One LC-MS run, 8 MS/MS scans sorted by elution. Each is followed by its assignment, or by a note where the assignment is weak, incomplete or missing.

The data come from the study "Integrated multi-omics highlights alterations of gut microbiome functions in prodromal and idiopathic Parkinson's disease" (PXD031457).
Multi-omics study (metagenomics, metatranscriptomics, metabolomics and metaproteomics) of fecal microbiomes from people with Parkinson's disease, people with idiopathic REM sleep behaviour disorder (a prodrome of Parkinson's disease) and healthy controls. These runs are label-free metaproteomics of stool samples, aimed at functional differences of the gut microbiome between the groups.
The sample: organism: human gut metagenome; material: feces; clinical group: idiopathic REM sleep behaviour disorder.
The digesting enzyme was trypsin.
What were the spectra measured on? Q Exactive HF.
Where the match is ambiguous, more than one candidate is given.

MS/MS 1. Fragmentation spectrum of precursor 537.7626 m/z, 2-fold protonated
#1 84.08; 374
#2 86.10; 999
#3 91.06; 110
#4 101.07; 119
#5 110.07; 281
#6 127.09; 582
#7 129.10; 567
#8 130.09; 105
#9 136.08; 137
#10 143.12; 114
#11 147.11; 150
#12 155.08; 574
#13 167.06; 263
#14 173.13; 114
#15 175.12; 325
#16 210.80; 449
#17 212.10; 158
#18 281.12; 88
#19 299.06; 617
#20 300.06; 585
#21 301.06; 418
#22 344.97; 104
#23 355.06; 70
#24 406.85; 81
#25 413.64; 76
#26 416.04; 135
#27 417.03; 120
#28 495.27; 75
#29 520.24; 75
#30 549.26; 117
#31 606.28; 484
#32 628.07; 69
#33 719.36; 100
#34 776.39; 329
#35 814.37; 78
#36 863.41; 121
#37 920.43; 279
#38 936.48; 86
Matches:
1. GPGSGLGGTS[Formyl]TR (confidence 35%)
2. GPGSGLGGT[Formyl]STR (confidence 25%)
3. GPGSGLGGTST[Formyl]R (confidence 25%)
Neutral mass: 1073.511 Da
Assigned peaks under the best match:
#1 84.08; 374 [?]
#2 86.10; 999 [imm(L/I)]
#3 91.06; 110 [?]
#4 101.07; 119 [?]
#5 110.07; 281 [?]
#6 127.09; 582 [a2]
#7 129.10; 567 [?]
#8 130.09; 105 [?]
#9 136.08; 137 [?]
#10 143.12; 114 [?]
#11 147.11; 150 [?]
#12 155.08; 574 [b2]
#13 167.06; 263 [?]
#14 173.13; 114 [?]
#15 175.12; 325 [y1]
#16 210.80; 449 [?]
#17 212.10; 158 [b3]
#18 281.12; 88 [b4-H2O]
#19 299.06; 617 [?]
#20 300.06; 585 [?]
#21 301.06; 418 [?]
#22 344.97; 104 [?]
#23 355.06; 70 [?]
#24 406.85; 81 [?]
#25 413.64; 76 [?]
#26 416.04; 135 [?]
#27 417.03; 120 [?]
#28 495.27; 75 [?]
#29 520.24; 75 [?]
#30 549.26; 117 [y5]
#31 606.28; 484 [y6]
#32 628.07; 69 [?]
#33 719.36; 100 [y7]
#34 776.39; 329 [y8]
#35 814.37; 78 [?]
#36 863.41; 121 [y9]
#37 920.43; 279 [y10]
#38 936.48; 86 [?]

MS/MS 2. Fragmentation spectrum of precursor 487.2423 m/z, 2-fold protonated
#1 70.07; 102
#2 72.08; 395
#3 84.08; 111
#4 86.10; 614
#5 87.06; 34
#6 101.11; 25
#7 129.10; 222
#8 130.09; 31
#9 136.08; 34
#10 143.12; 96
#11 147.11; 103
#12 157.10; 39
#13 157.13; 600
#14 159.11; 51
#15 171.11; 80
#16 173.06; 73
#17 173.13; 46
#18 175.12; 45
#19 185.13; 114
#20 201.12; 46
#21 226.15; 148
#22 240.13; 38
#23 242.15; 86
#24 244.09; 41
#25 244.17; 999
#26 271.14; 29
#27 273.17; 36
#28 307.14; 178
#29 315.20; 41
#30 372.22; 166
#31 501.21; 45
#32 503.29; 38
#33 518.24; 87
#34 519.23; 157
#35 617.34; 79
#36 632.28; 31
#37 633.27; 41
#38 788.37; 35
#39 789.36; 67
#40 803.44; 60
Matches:
1. AIGVNPN[Deamidated]C[Carbamidomethyl]K (confidence 65%)
2. AIGVN[Deamidated]PNC[Carbamidomethyl]K (confidence 30%)
Neutral mass: 972.470 Da
Assigned peaks under the best match:
#1 70.07; 102 [imm(P)]
#2 72.08; 395 [imm(V)]
#3 84.08; 111 [imm(K-NH3)]
#4 86.10; 614 [imm(L/I)]
#5 87.06; 34 [imm(N)]
#6 101.11; 25 [imm(K)]
#7 129.10; 222 [y1-H2O]
#8 130.09; 31 [y1-NH3]
#9 136.08; 34 [?]
#10 143.12; 96 [int IG-CO]
#11 147.11; 103 [y1]
#12 157.10; 39 [int GV]
#13 157.13; 600 [a2]
#14 159.11; 51 [?]
#15 171.11; 80 [int IG]
#16 173.06; 73 [?]
#17 173.13; 46 [?]
#18 175.12; 45 [?]
#19 185.13; 114 [b2]
#20 201.12; 46 [?]
#21 226.15; 148 [?]
#22 240.13; 38 [?]
#23 242.15; 86 [b3]
#24 244.09; 41 [?]
#25 244.17; 999 [?]
#26 271.14; 29 [int GVN]
#27 273.17; 36 [?]
#28 307.14; 178 [y2]
#29 315.20; 41 [?]
#30 372.22; 166 [?]
#31 501.21; 45 [y4-H2O]
#32 503.29; 38 [?]
#33 518.24; 87 [?]
#34 519.23; 157 [y4]
#35 617.34; 79 [?]
#36 632.28; 31 [?]
#37 633.27; 41 [y5]
#38 788.37; 35 [?]
#39 789.36; 67 [y7]
#40 803.44; 60 [?]

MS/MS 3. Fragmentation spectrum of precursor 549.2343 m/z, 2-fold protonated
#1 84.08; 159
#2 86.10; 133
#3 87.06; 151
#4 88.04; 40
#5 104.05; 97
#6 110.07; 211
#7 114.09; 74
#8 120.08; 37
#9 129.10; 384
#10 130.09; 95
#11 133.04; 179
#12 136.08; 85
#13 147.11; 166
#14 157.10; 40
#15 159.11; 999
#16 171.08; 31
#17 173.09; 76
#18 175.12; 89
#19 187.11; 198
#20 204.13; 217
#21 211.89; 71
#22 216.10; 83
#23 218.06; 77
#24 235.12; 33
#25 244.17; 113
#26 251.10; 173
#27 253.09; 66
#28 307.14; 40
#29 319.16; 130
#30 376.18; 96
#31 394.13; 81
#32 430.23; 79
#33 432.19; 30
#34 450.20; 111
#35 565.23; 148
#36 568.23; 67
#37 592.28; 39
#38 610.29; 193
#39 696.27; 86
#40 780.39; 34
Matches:
1. SVNTMN[Deamidated]MDGK (confidence 99%)
Modified residues: deamidation on N6
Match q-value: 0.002
Neutral mass: 1096.454 Da
Assigned peaks:
#1 84.08; 159 [imm(K-NH3)]
#2 86.10; 133 [?]
#3 87.06; 151 [imm(N)]
#4 88.04; 40 [imm(D)]
#5 104.05; 97 [imm(M)]
#6 110.07; 211 [?]
#7 114.09; 74 [?]
#8 120.08; 37 [?]
#9 129.10; 384 [y1-H2O]
#10 130.09; 95 [y1-NH3]
#11 133.04; 179 [?]
#12 136.08; 85 [?]
#13 147.11; 166 [y1]
#14 157.10; 40 [?]
#15 159.11; 999 [a2]
#16 171.08; 31 [?]
#17 173.09; 76 [?]
#18 175.12; 89 [?]
#19 187.11; 198 [b2]
#20 204.13; 217 [y2]
#21 211.89; 71 [?]
#22 216.10; 83 [int NT]
#23 218.06; 77 [?]
#24 235.12; 33 [?]
#25 244.17; 113 [?]
#26 251.10; 173 [?]
#27 253.09; 66 [?]
#28 307.14; 40 [?]
#29 319.16; 130 [y3]
#30 376.18; 96 [?]
#31 394.13; 81 [?]
#32 430.23; 79 [?]
#33 432.19; 30 [y4-H2O]
#34 450.20; 111 [y4]
#35 565.23; 148 [y5]
#36 568.23; 67 [?]
#37 592.28; 39 [?]
#38 610.29; 193 [?]
#39 696.27; 86 [y6]
#40 780.39; 34 [?]

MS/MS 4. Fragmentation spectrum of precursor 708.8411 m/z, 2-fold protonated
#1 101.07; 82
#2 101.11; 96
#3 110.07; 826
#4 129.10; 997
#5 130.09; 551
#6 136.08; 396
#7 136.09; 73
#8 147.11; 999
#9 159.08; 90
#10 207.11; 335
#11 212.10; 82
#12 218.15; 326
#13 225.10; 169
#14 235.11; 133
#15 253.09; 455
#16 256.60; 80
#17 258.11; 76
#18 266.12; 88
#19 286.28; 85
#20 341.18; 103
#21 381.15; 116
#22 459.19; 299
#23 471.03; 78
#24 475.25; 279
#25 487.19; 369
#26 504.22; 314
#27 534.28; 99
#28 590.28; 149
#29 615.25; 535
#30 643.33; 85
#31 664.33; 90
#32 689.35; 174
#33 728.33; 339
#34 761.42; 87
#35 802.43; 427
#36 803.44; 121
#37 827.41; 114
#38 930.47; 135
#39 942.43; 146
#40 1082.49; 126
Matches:
1. AYDHQLVDAS[Formyl]AAK (confidence 80%)
Neutral mass: 1415.668 Da
Assigned peaks:
#1 101.07; 82 [imm(Q)]
#2 101.11; 96 [imm(K)]
#3 110.07; 826 [imm(H)]
#4 129.10; 997 [y1-H2O]
#5 130.09; 551 [y1-NH3]
#6 136.08; 396 [imm(Y)]
#7 136.09; 73 [?]
#8 147.11; 999 [y1]
#9 159.08; 90 [?]
#10 207.11; 335 [a2]
#11 212.10; 82 [?]
#12 218.15; 326 [y2]
#13 225.10; 169 [int DH-CO]
#14 235.11; 133 [b2]
#15 253.09; 455 [int DH]
#16 256.60; 80 [?]
#17 258.11; 76 [int AS[Formyl]A]
#18 266.12; 88 [int HQ]
#19 286.28; 85 [?]
#20 341.18; 103 [?]
#21 381.15; 116 [int DHQ]
#22 459.19; 299 [?]
#23 471.03; 78 [?]
#24 475.25; 279 [y5]
#25 487.19; 369 [b4]
#26 504.22; 314 [?]
#27 534.28; 99 [y10++]
#28 590.28; 149 [y6]
#29 615.25; 535 [b5]
#30 643.33; 85 [?]
#31 664.33; 90 [?]
#32 689.35; 174 [y7]
#33 728.33; 339 [b6]
#34 761.42; 87 [?]
#35 802.43; 427 [y8]
#36 803.44; 121 [?]
#37 827.41; 114 [b7]
#38 930.47; 135 [y9]
#39 942.43; 146 [b8]
#40 1082.49; 126 [?]

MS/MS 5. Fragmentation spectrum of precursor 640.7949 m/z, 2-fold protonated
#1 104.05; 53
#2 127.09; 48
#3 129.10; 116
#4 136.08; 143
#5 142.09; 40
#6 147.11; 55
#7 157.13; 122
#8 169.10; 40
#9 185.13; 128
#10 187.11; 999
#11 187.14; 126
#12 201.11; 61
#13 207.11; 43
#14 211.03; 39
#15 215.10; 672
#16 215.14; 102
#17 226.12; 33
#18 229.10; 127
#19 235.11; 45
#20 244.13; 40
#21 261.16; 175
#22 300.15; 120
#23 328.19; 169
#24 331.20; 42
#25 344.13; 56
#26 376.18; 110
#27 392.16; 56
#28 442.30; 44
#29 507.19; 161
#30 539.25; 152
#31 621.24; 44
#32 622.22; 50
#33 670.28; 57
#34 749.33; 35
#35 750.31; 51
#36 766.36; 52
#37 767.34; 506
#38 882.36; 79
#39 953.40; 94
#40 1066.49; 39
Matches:
1. DVLADPMYN[Deamidated]NK (confidence 98%)
Modified residues: deamidation on N9
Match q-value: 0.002
Neutral mass: 1279.575 Da
Assigned peaks:
#1 104.05; 53 [imm(M)]
#2 127.09; 48 [?]
#3 129.10; 116 [y1-H2O]
#4 136.08; 143 [imm(Y)]
#5 142.09; 40 [?]
#6 147.11; 55 [y1]
#7 157.13; 122 [int LA-CO]
#8 169.10; 40 [?]
#9 185.13; 128 [int LA]
#10 187.11; 999 [a2]
#11 187.14; 126 [?]
#12 201.11; 61 [int PM-CO]
#13 207.11; 43 [?]
#14 211.03; 39 [?]
#15 215.10; 672 [b2]
#16 215.14; 102 [?]
#17 226.12; 33 [?]
#18 229.10; 127 [int PM]
#19 235.11; 45 [?]
#20 244.13; 40 [y2-NH3]
#21 261.16; 175 [y2]
#22 300.15; 120 [int LAD]
#23 328.19; 169 [b3]
#24 331.20; 42 [?]
#25 344.13; 56 [int DPM]
#26 376.18; 110 [y3]
#27 392.16; 56 [int PMY]
#28 442.30; 44 [?]
#29 507.19; 161 [int DPMY]
#30 539.25; 152 [y4]
#31 621.24; 44 [int PMYN[Deamidated]N]
#32 622.22; 50 [?]
#33 670.28; 57 [y5]
#34 749.33; 35 [?]
#35 750.31; 51 [y6-NH3]
#36 766.36; 52 [?]
#37 767.34; 506 [y6]
#38 882.36; 79 [y7]
#39 953.40; 94 [y8]
#40 1066.49; 39 [y9]

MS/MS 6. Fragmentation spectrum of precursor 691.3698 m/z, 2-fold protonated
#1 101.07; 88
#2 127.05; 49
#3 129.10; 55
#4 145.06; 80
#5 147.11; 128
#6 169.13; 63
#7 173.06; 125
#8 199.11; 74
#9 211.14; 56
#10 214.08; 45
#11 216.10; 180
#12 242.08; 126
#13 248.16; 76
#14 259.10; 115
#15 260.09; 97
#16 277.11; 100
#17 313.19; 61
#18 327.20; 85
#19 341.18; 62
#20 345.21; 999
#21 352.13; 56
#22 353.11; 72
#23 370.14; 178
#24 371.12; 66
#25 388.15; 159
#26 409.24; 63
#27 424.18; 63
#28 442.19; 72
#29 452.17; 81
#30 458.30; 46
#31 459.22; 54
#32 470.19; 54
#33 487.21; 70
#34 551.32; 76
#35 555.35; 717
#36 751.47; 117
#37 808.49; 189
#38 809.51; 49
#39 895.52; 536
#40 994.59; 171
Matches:
1. N[Deamidated]GSQVSGPVPLPTK (confidence 95%)
Modified residues: deamidation on N1
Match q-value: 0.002
Neutral mass: 1380.725 Da
Assigned peaks:
#1 101.07; 88 [imm(Q)]
#2 127.05; 49 [?]
#3 129.10; 55 [y1-H2O]
#4 145.06; 80 [a2]
#5 147.11; 128 [y1]
#6 169.13; 63 [?]
#7 173.06; 125 [b2]
#8 199.11; 74 [int PT]
#9 211.14; 56 [int PL]
#10 214.08; 45 [?]
#11 216.10; 180 [int SQ]
#12 242.08; 126 [b3-H2O]
#13 248.16; 76 [y2]
#14 259.10; 115 [?]
#15 260.09; 97 [b3]
#16 277.11; 100 [?]
#17 313.19; 61 [?]
#18 327.20; 85 [y3-H2O]
#19 341.18; 62 [int VSGP]
#20 345.21; 999 [y3]
#21 352.13; 56 [?]
#22 353.11; 72 [?]
#23 370.14; 178 [b4-H2O]
#24 371.12; 66 [b4-NH3]
#25 388.15; 159 [b4]
#26 409.24; 63 [int PLPT]
#27 424.18; 63 [?]
#28 442.19; 72 [?]
#29 452.17; 81 [?]
#30 458.30; 46 [y4]
#31 459.22; 54 [a5]
#32 470.19; 54 [b5-NH3]
#33 487.21; 70 [b5]
#34 551.32; 76 [?]
#35 555.35; 717 [y5]
#36 751.47; 117 [y7]
#37 808.49; 189 [y8]
#38 809.51; 49 [?]
#39 895.52; 536 [y9]
#40 994.59; 171 [y10]

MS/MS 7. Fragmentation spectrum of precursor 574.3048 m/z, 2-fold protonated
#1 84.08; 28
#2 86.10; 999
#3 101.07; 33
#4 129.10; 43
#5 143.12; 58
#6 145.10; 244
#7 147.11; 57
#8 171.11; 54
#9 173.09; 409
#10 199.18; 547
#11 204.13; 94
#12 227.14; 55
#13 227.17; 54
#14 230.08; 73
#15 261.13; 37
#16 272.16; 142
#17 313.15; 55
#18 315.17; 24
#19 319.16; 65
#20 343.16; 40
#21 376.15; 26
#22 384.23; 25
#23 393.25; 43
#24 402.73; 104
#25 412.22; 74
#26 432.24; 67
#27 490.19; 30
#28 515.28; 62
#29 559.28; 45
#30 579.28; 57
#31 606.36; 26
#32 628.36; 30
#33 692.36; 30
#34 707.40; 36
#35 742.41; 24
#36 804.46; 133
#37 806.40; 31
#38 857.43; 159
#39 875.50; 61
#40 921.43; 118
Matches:
1. LIN[Deamidated]NIM[Oxidation]LDGK (confidence 65%)
2. LIN[Deamidated]NIM[Oxidation]IDGK (confidence 30%)
Neutral mass: 1146.595 Da
Assigned peaks under the best match:
#1 84.08; 28 [imm(K-NH3)]
#2 86.10; 999 [imm(L/I)]
#3 101.07; 33 [?]
#4 129.10; 43 [y1-H2O]
#5 143.12; 58 [?]
#6 145.10; 244 [?]
#7 147.11; 57 [y1]
#8 171.11; 54 [?]
#9 173.09; 409 [?]
#10 199.18; 547 [a2]
#11 204.13; 94 [y2]
#12 227.14; 55 [?]
#13 227.17; 54 [b2]
#14 230.08; 73 [int N[Deamidated]N]
#15 261.13; 37 [int IM[Oxidation]]
#16 272.16; 142 [?]
#17 313.15; 55 [?]
#18 315.17; 24 [?]
#19 319.16; 65 [y3]
#20 343.16; 40 [int IN[Deamidated]N]
#21 376.15; 26 [int M[Oxidation]LD]
#22 384.23; 25 [?]
#23 393.25; 43 [?]
#24 402.73; 104 [?]
#25 412.22; 74 [?]
#26 432.24; 67 [y4]
#27 490.19; 30 [?]
#28 515.28; 62 [y5-CH4SO]
#29 559.28; 45 [?]
#30 579.28; 57 [y5]
#31 606.36; 26 [?]
#32 628.36; 30 [y6-CH4SO]
#33 692.36; 30 [y6]
#34 707.40; 36 [?]
#35 742.41; 24 [y7-CH4SO]
#36 804.46; 133 [?]
#37 806.40; 31 [y7]
#38 857.43; 159 [y8-CH4SO]
#39 875.50; 61 [?]
#40 921.43; 118 [y8]

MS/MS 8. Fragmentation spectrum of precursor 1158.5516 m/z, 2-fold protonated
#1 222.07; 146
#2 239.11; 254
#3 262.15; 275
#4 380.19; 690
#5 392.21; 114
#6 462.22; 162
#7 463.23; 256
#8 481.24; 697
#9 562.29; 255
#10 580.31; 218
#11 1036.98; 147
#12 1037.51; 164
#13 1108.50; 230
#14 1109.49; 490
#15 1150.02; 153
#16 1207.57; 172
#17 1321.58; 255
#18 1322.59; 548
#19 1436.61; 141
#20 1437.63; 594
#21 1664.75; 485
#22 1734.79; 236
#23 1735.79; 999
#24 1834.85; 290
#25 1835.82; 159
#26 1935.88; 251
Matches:
1. LEHTISNVDN[Deamidated]VVENTTSAESR (confidence 30%)
2. LEHTISN[Deamidated]VDNVVENTTSAESR (confidence 25%)
3. LEHTISNVDNVVEN[Deamidated]TTSAESR (confidence 15%)
Neutral mass: 2315.089 Da
Assigned peaks under the best match:
#1 222.07; 146 [?]
#2 239.11; 254 [?]
#3 262.15; 275 [y2]
#4 380.19; 690 [b3]
#5 392.21; 114 [?]
#6 462.22; 162 [?]
#7 463.23; 256 [b4-H2O]
#8 481.24; 697 [b4]
#9 562.29; 255 [?]
#10 580.31; 218 [?]
#11 1036.98; 147 [?]
#12 1037.51; 164 [?]
#13 1108.50; 230 [?]
#14 1109.49; 490 [?]
#15 1150.02; 153 [?]
#16 1207.57; 172 [?]
#17 1321.58; 255 [?]
#18 1322.59; 548 [?]
#19 1436.61; 141 [?]
#20 1437.63; 594 [?]
#21 1664.75; 485 [?]
#22 1734.79; 236 [?]
#23 1735.79; 999 [?]
#24 1834.85; 290 [?]
#25 1835.82; 159 [?]
#26 1935.88; 251 [?]